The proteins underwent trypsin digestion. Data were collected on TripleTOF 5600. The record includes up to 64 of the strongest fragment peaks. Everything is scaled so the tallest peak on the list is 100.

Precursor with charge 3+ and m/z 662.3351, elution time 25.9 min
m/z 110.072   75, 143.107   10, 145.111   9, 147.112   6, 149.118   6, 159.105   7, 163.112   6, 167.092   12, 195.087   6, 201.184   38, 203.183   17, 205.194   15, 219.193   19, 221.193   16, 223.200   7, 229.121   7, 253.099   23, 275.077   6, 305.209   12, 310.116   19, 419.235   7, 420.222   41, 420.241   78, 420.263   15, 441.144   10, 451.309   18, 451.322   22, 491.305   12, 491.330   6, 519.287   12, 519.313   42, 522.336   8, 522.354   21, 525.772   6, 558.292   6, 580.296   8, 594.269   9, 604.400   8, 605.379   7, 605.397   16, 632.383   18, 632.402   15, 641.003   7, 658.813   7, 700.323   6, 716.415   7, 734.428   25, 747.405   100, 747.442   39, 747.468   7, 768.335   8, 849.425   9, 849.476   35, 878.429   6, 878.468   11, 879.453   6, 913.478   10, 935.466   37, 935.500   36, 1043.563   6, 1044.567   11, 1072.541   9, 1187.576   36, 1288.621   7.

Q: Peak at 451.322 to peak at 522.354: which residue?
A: The gap equals 71.032 and corresponds to alanine (A), which has a residue mass of 71.037.

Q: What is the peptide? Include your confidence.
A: [+304.2054]-DVLDMGHDEM[+15.9949]AK[+304.2054]
Confidence: confident

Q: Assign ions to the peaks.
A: 747.41 b4 | 420.24 b1 | 110.07 immonium H | 519.31 b2 | 935.47 b6 | 1187.58 b8 | 451.32 y1 | 522.35 y2 | 310.12 internal GHD | 632.38 b3 | 605.40 y3-CH4SO | 491.31 a2 | 878.47 b5 | 913.48 y5 | 1072.54 b7 | 604.40 a3 | 229.12 internal LD | 641.00 parent-CH4SO+++ | 658.81 b9++ | 525.77 y6++